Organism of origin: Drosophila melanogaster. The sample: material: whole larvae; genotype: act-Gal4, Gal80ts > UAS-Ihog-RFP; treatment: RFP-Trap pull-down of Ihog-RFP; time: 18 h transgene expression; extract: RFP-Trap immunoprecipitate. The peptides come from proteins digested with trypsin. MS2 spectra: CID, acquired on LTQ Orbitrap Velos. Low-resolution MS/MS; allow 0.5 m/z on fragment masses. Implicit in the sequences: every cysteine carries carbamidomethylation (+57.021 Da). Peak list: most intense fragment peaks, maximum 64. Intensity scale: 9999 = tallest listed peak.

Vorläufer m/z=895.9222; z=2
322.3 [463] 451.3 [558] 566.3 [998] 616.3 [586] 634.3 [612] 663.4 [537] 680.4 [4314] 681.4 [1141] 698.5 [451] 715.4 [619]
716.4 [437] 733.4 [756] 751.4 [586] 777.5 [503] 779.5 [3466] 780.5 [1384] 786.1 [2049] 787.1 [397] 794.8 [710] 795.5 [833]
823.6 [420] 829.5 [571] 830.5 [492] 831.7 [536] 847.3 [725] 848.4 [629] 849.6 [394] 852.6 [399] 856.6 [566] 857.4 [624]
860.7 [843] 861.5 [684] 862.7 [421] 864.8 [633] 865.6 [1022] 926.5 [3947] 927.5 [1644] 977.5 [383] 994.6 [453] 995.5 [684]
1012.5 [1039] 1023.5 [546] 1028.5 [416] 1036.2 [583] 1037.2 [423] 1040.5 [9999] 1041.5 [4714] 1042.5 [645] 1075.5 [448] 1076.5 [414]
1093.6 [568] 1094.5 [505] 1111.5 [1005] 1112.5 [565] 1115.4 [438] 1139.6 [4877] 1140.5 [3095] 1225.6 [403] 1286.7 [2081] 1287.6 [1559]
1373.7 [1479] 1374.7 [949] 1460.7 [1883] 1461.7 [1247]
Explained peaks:
y2	322.3
y3	451.3
y4	566.3
y5	680.4
y6	779.5
y7	926.5
y8	1040.5
y9	1139.6
y10	1286.7
y11	1373.7
y12	1460.7
b7	751.4
b8	865.6
b9	1012.5
b10	1111.5
b11	1225.6
y5-NH3	663.4
y8-NH3	1023.5
y13-H2O^2	786.1
b6-H2O	634.3
b7-H2O	733.4
b9-H2O	994.6
b9-NH3	995.5
b10-H2O	1093.6
y5 13C	681.4
y6 13C	780.5
y7 13C	927.5
y8 13C	1041.5
b10 13C	1112.5
y9 13C	1140.5
y10 13C	1287.6
y11 13C	1374.7
y12 13C	1461.7
Call: TTQSSFVNFVNDEFR
How sure: confident
Next best: none in contention
PTMs: none | Elemental formula: C79H115N21O27 | Monoisotopic mass: 1789.8271 Da | Precursor error: +1.5 ppm | Intensity explained: 78% | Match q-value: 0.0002 | Measured neutral mass: 1789.830 Da